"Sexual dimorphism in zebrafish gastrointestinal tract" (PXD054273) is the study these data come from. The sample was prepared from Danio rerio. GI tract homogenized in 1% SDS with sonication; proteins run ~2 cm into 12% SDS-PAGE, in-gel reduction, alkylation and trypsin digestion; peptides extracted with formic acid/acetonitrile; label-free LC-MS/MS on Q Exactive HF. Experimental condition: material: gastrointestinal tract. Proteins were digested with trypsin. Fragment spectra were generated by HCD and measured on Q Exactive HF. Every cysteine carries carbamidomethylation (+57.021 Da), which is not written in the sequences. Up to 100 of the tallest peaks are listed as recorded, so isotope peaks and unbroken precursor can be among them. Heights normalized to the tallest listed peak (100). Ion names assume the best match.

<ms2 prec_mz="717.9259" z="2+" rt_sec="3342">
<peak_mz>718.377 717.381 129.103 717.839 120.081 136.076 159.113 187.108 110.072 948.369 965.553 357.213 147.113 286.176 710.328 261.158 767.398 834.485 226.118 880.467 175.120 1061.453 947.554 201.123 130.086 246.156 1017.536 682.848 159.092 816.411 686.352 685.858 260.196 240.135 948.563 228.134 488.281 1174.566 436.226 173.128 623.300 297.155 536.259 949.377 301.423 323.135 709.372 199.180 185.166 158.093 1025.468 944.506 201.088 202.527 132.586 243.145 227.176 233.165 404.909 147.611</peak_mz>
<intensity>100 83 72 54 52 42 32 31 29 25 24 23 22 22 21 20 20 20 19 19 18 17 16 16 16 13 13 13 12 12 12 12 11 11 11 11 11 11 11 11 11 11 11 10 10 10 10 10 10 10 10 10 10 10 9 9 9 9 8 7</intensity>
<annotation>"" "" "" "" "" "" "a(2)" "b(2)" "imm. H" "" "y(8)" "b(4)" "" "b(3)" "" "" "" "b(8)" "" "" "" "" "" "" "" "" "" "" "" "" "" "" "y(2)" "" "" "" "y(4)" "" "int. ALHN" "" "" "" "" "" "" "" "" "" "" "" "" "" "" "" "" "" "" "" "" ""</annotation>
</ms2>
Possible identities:
  SVVALHNLINNKI (firm, 99%)
Elemental formula: C64H111N19O18
Matched intensity: 18%
Source protein: 26S proteasome non-ATPase regulatory subunit 7 (psmd7, Q7ZYX7)
Location: 268-280
Taxon: Danio rerio
Precursor neutral mass: 1433.837 Da
Termini: one end was not made by the enzyme